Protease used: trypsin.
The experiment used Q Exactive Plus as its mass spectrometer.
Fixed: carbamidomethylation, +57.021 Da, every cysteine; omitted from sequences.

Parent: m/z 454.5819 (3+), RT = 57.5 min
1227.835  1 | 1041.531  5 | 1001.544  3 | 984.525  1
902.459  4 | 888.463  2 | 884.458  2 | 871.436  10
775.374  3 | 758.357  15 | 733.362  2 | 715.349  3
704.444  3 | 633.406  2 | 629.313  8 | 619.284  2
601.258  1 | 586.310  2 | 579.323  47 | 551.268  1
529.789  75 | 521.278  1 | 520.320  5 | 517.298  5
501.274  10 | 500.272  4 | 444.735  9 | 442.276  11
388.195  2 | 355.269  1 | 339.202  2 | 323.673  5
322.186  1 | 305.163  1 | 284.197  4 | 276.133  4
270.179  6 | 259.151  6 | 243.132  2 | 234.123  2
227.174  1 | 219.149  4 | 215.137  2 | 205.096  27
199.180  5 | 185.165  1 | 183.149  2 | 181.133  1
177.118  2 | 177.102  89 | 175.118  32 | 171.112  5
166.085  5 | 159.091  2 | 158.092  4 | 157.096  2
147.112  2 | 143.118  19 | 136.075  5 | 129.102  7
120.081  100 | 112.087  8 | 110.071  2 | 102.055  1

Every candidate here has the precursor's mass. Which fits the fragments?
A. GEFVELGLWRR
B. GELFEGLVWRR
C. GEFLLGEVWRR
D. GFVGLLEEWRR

Chosen: D (GFVGLLEEWRR).

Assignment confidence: 0.99
Annotated peaks:
102.055 → E immonium
112.087 → R-NH3 immonium
120.081 → F immonium
129.102 → int. VG-CO
143.118 → int. GL-CO
157.096 → int. VG
158.092 → y1-NH3
159.091 → W immonium
171.112 → int. GL
175.118 → y1
177.102 → a2
199.180 → int. LL-CO
205.096 → b2
215.137 → int. LE-CO
227.174 → int. LL
243.132 → int. LE
259.151 → y3^2
270.179 → int. VGL
284.197 → int. GLL
323.673 → y4^2
388.195 → y5^2
444.735 → y6^2
500.272 → y3-NH3
501.274 → y7^2
517.298 → y3
521.278 → y8-NH3^2
529.789 → y8^2
579.323 → y9^2
629.313 → y4-NH3
758.357 → y5-NH3
775.374 → y5
871.436 → y6-NH3
888.463 → y6
984.525 → y7-NH3
1001.544 → y7
1041.531 → y8-NH3